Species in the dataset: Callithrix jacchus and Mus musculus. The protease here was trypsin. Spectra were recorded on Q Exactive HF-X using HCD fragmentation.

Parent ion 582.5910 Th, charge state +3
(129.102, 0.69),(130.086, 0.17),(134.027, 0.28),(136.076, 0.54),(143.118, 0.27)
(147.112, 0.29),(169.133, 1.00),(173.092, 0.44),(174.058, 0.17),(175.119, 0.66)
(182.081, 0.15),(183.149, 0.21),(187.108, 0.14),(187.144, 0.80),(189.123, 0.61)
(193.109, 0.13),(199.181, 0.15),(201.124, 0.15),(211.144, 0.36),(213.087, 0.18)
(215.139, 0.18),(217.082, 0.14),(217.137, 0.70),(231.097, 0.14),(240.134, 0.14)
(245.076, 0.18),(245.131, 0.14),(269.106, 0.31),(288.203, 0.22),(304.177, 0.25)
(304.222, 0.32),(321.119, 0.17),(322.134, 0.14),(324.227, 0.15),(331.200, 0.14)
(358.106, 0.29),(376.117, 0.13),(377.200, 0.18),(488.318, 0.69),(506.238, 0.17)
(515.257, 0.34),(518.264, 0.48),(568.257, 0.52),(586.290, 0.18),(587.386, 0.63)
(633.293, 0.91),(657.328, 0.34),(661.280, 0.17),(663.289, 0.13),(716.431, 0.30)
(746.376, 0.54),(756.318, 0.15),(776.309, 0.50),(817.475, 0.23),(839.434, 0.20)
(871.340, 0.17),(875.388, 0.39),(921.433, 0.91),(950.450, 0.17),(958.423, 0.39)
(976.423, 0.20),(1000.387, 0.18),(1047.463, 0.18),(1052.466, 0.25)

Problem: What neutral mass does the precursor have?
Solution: A neutral mass of 1744.751 Da follows from (m/z − 1.00728) × 3.

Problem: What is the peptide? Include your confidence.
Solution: HMALDMGN[Deamidated]EIDTQNR (98%)

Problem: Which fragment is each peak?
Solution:
- 175.119: y1
- 518.264: y4
- 633.293: y5
- 746.376: y6
- 1047.463: y9
- 269.106: b2
- 568.257: b5
- 756.318: b7
- 871.340: b8
- 1000.387: b9
- 322.134: b3-H2O

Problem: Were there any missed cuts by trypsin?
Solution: The peptide contains none.

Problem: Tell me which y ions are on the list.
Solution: y1, y4, y5, y6 and y9.